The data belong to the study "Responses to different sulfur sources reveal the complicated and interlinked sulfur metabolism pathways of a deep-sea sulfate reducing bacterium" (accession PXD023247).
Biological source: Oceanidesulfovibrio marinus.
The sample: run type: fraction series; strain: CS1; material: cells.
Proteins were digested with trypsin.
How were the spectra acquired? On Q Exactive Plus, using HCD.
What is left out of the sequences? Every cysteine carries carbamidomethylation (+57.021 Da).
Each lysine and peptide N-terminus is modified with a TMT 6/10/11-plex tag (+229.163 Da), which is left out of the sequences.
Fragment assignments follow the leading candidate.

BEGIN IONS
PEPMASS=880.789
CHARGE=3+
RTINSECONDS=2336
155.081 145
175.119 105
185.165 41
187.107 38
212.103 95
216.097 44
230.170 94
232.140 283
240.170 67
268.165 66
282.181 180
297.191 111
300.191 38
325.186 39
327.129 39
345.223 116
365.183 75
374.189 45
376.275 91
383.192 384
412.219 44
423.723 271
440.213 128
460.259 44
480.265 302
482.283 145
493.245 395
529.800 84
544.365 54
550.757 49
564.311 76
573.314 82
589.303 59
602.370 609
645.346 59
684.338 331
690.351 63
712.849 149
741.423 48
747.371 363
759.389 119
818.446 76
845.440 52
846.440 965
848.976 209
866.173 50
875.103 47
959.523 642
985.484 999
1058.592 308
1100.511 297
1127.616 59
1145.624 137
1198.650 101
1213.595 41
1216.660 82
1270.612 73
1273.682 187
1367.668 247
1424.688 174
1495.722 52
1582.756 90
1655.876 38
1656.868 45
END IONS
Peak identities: y1 175.119, y2 232.140, y3 345.223, y4 482.283, y5 645.346, y6 759.389, y8 985.484, y8++ 493.245, y9 1100.511, y9++ 550.757, y10 1213.595, y11 1270.612, y12 1367.668, y12++ 684.338, y13 1424.688, y13++ 712.849, y14 1495.722, y15 1582.756, b2 460.259, b3 589.303, b4 690.351, b5 747.371, b6 846.440, b7 959.523, b8 1058.592, b9 1145.624, b10 1216.660, b11 1273.682, b15 1655.876, b9-H2O 1127.616, b10-H2O 1198.650, a6 818.446, p-NH3+++ 875.103, int. GP 155.081, int. VS 187.107, int. GPG 212.103, int. SAG 216.097, int. PGI 268.165, int. LVS-H2O 282.181, int. LVS 300.191, int. GPGI 325.186, int. PGID 383.192, intact tag 230.170, b15 13C 1656.868
Proposed sequence: TEETGVLVSAGPGIDPENYHIGR
Probability: 99%
Runners-up: n/a
Molecular formula: C112[13C]4H183N30[15N]O39
Calculated monoisotopic mass: 2639.3394 Da
Protein match: Hydantoinase/oxoprolinase family protein (DQK91_07340, A0A6P1ZMB1)
Protein positions: 74-96
Precursor neutral mass: 2639.345 Da
Residues the ladder does not order: T1-E2, P16-E17